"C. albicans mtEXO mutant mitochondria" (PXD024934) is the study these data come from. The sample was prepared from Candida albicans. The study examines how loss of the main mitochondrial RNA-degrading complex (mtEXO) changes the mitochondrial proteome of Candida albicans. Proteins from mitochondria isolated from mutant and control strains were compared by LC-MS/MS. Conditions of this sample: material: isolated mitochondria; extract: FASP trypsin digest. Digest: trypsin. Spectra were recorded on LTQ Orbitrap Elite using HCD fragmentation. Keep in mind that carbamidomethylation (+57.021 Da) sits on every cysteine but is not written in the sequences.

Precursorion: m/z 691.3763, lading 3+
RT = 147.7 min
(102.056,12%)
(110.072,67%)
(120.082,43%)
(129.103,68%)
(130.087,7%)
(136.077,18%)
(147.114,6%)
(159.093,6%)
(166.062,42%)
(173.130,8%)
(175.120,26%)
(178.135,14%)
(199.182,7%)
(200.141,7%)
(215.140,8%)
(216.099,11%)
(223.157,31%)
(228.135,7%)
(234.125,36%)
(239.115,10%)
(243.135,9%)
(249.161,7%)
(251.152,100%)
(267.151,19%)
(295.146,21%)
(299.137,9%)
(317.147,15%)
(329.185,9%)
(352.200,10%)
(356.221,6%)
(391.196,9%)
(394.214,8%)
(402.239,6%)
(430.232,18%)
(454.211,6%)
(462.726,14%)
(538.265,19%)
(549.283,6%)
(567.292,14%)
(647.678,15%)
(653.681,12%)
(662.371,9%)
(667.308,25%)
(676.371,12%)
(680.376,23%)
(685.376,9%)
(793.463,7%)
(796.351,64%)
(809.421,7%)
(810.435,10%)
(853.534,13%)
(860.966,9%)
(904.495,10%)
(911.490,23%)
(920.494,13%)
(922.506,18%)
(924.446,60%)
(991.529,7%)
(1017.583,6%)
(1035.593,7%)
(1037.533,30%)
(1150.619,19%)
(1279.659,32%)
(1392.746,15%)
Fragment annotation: y1 = 175.12 | y3 = 391.20 | y4 = 538.27 | y5 = 667.31 | y6 = 796.35 | y7 = 924.45 | y7^2 = 462.73 | y8 = 1037.53 | y9 = 1150.62 | y10 = 1279.66 | y11 = 1392.75 | y13^2 = 810.44 | y14^2 = 860.97 | y15^2 = 911.49 | y16^3 = 653.68 | b2 = 251.15 | b3 = 352.20 | b5 = 567.29 | b6 = 680.38 | b7 = 793.46 | b8 = 922.51 | b9 = 1035.59 | y7-17^2 = 454.21 | b5-18 = 549.28 | b6-18 = 662.37 | b8-18 = 904.50 | b9-18 = 1017.58 | a2 = 223.16 | p-18^3 = 685.38 | int. NL-28 = 200.14 | int. IE-28 = 215.14 | int. TN = 216.10 | int. NL = 228.14 | int. HT = 239.12 | int. IE = 243.14 | int. TTN-18 = 299.14 | int. TTN = 317.15 | int. TNL = 329.19 | int. LIE = 356.22 | int. TTNL = 430.23 | Imm-E = 102.06 | Imm-H = 110.07 | Imm-F = 120.08
Likeliest peptide: LHTTNLIELLKEEFSER (99%)
Chemical formula: C92H150N24O30
Calculated monoisotopic mass: 2071.0950 Da
Precursor error: +5.8 ppm
Explained intensity: 72%
Backbone bonds with an ion: 15 of 16
From protein: DNA-directed RNA polymerase (RPO41, A0A1D8PCA4)
Organism: Candida albicans